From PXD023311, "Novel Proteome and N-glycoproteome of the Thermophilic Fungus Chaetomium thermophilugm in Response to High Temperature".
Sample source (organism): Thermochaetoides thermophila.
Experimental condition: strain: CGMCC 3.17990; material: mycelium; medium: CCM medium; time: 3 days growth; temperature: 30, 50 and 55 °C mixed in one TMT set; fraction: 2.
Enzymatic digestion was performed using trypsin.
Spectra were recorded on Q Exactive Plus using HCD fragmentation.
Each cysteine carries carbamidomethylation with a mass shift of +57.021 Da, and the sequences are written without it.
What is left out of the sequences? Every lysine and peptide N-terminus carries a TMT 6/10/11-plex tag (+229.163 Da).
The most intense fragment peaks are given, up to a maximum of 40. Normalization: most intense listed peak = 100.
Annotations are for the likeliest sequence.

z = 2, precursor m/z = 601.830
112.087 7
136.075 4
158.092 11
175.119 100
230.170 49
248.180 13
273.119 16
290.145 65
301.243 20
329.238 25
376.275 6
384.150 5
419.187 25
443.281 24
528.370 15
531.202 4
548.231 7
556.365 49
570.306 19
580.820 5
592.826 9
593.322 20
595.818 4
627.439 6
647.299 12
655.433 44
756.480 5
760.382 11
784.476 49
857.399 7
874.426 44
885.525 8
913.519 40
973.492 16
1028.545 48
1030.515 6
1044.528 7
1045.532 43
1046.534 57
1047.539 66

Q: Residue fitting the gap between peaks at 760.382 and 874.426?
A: Gap 114.044: asparagine (N), residue mass 114.043.

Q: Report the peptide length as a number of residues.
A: The peptide has 8 residues.

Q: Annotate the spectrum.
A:
175.12,y1
290.15,y2
419.19,y3
548.23,y4
647.30,y5
760.38,y6
874.43,y7
329.24,b1
443.28,b2
556.37,b3
655.43,b4
784.48,b5
913.52,b6
1028.55,b7
158.09,y1-NH3
273.12,y2-NH3
531.20,y4-NH3
857.40,y7-NH3
301.24,a1
528.37,a3
627.44,a4
756.48,a5
885.53,a6
592.83,prec-H2O²⁺
593.32,prec-NH3²⁺
112.09,immonium R-NH3
230.17,tag ion

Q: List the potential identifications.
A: VNLVEEDR
P(correct): 99%
Next best: none found

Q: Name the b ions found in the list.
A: b1, b2, b3, b4, b5, b6 and b7.

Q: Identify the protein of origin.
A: Gamma-butyrobetaine hydroxylase-like protein (CTHT_0019990, G0S378, Chaetomium thermophilum), residues 570 to 577.